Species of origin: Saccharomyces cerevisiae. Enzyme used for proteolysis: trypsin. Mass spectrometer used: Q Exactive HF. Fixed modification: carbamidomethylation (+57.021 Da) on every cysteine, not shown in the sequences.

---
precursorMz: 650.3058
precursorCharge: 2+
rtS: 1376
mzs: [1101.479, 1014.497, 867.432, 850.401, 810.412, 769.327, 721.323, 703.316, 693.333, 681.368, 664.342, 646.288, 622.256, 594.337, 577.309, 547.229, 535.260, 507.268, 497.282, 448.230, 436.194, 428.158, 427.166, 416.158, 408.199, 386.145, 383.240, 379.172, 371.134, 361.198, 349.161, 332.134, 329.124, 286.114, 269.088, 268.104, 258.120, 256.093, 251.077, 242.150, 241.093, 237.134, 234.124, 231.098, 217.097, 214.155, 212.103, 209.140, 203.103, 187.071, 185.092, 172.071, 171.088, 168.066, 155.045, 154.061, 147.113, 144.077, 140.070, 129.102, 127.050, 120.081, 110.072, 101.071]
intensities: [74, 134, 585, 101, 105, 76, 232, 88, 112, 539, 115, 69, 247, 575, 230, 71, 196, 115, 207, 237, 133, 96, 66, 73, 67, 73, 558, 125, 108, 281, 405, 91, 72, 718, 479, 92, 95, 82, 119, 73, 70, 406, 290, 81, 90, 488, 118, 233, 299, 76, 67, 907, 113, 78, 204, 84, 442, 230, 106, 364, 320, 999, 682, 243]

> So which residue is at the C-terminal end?
Lysine, i.e. K.

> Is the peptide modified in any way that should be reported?
No, nothing to report.

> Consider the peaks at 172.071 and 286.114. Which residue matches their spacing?
Subtraction gives 114.043, which matches the residue mass of asparagine (N) (114.043).

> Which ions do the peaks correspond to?
y1+ = 147.113, y3+ = 383.240, y4+ = 497.282, y5+ = 594.337, y6+ = 681.368, y7+ = 810.412, y8+ = 867.432, y9+ = 1014.497, b2+ = 172.071, b3+ = 286.114, y1-H2O+ = 129.102, y5-NH3+ = 577.309, y6-NH3+ = 664.342, y8-NH3+ = 850.401, b2-H2O+ = 154.061, b2-NH3+ = 155.045, b3-H2O+ = 268.104, b3-NH3+ = 269.088, b4-NH3+ = 416.158, a2+ = 144.077, a3+ = 258.120, int. SP = 185.092, int. GE = 187.071, int. HV-CO = 209.140, int. PN = 212.103, int. HV = 237.134, int. PNH = 349.161, int. SPNH = 436.194, int. PNHV = 448.230, Imm-H = 110.072, Imm-F = 120.081

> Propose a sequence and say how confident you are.
NGNFGESPNHVK (high, 99%)

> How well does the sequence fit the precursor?
The deviation from the calculated m/z of 650.3075 is -2.5 ppm.

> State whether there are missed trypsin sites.
None present.

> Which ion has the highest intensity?
m/z 120.081 represents Imm-F, namely the immonium ion of phenylalanine.

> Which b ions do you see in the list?
b2 and b3.